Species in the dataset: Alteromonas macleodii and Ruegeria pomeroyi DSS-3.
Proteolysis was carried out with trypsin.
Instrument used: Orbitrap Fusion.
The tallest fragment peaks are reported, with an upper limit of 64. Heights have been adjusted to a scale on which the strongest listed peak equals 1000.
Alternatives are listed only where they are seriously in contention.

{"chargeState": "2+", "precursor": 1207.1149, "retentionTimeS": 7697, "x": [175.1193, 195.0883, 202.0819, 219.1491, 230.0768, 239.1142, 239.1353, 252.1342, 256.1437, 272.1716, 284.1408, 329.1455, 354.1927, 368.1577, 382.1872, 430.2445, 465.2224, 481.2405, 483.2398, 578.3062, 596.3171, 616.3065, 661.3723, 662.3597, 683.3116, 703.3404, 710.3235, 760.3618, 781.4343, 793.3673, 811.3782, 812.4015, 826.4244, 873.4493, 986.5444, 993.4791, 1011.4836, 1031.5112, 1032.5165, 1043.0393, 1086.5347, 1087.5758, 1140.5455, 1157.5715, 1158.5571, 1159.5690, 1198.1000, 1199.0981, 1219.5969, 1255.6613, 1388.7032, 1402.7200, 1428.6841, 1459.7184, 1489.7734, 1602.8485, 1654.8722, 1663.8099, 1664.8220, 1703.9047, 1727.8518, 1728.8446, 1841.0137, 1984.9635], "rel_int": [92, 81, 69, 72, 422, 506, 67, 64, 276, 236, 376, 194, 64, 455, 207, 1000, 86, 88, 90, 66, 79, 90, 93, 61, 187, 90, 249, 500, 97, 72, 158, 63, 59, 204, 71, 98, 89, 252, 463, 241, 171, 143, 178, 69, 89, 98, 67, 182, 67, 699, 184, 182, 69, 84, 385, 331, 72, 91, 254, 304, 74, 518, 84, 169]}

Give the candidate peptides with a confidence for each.
#1 DNVPFHTLSFPATLIGSGEPWK - 0.99

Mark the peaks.
430.2445 [y3] | 1255.6613 [y12] | 239.1142 [internal HT] | 760.3618 [y7] | 1032.5165 [b20-NH3^2] | 230.0768 [b2] | 1489.7734 [y14] | 284.1408 [internal PW] | 1602.8485 [y15] | 1703.9047 [y16] | 256.1437 [internal PW-CO] | 710.3235 [b6] | 1043.0393 [y19^2] | 382.1872 [internal PFH] | 873.4493 [y8] | 329.1455 [b3] | 1402.7200 [y13] | 1140.5455 [b10-H2O] | 811.3782 [b7] | 1087.5758 [y10] | 993.4791 [b9-H2O] | 1159.5690 [b10 isotope] | 616.3065 [y5] | 703.3404 [y6] | 1158.5571 [b10] | 1011.4836 [b9] | 596.3171 [internal PFHTL] | 793.3673 [b7-H2O] | 986.5444 [y9] | 202.0819 [a2] | 1198.1000 [prec-H2O^2]